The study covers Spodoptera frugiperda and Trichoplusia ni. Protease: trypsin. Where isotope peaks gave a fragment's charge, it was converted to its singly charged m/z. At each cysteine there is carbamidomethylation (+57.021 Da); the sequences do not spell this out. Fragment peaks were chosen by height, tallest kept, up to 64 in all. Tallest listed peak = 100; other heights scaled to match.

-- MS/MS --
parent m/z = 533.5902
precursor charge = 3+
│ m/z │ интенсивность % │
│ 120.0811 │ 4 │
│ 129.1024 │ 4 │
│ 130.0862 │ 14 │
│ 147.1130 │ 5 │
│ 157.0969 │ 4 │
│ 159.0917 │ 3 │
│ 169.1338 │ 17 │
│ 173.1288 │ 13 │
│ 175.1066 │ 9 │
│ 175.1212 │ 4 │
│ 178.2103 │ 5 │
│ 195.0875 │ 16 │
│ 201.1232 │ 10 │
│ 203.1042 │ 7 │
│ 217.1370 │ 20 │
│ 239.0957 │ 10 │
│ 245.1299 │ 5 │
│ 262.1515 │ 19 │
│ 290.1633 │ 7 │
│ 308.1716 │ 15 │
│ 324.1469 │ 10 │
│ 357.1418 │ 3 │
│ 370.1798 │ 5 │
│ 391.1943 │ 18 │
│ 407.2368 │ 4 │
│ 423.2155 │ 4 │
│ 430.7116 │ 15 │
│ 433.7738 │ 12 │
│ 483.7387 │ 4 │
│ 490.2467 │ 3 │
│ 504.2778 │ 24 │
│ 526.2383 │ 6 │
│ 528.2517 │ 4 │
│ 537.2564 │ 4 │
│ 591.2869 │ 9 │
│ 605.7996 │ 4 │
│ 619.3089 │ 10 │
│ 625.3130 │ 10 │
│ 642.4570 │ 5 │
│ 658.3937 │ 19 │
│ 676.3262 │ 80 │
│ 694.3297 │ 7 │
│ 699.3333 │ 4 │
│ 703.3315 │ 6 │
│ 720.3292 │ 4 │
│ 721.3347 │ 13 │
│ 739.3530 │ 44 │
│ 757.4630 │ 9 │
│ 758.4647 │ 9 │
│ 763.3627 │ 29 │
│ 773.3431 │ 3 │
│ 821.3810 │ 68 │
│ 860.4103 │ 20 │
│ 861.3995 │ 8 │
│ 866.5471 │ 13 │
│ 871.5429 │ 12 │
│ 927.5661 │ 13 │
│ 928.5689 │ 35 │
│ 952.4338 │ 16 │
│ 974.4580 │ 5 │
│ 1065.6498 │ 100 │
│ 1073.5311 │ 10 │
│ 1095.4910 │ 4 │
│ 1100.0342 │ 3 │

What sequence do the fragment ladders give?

Precursor record: m/z 533.5902 | charge 3+ | neutral mass 1597.749 Da.

y ions read from the C-terminal end; the starting point is water plus a proton (19.018):
y1 175.1212: +156.1034 = R
y2 262.1515: +87.0303 = S
y3 391.1943: +129.0428 = E
y4 504.2778: +113.0835 = L/I
y5 619.3089: +115.0311 = D
y6 676.3262: +57.0173 = G
y7 763.3627: +87.0365 = S
y8 860.4103: +97.0476 = P
y9 974.4580: +114.0477 = N
y10 1073.5311: +99.0731 = V
What is left from the last y ion to MH+: 525.22 = unidentified residues

b ions in order from the N-terminus, measured from a proton (1.007):
b2 203.1042: +202.0969 = tentatively A + M, or T + T, order unknown
b4 526.2383: +323.1341 = tentatively H + W, order unknown
b5 625.3130: +99.0747 = V
b6 739.3530: +114.0400 = N
b? 1095.4910: +356.1380 = unidentified residues

Combined: <gap 202.0969><gap 323.1341>VNPSGDLESR. These steps give only the mass of each gap. L = Leu or Ile.

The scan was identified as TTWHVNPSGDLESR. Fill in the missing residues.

Gap 202.0969 -> TT (202.095)
Gap 323.1341 -> WH (323.138)
Whole peptide: calculated 1597.748 Da, measured 1597.749.

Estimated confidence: almost certain, 99%
Assigned peaks: 159.0917 is immonium W; 175.1066 is a2+; 175.1212 is y1+; 203.1042 is b2+; 262.1515 is y2+; 357.1418 is internal-PSGD; 370.1798 is b6++; 391.1943 is y3+; 423.2155 is internal-WHV; 430.7116 is y8++; 504.2778 is y4+; 526.2383 is b4+; 528.2517 is y10-H2O++; 537.2564 is y10++; 605.7996 is y11++; 619.3089 is y5+; 625.3130 is b5+; 676.3262 is y6+; 721.3347 is b6-H2O+; 739.3530 is b6+; 763.3627 is y7+; 860.4103 is y8+; 974.4580 is y9+; 1073.5311 is y10+; 1095.4910 is b10+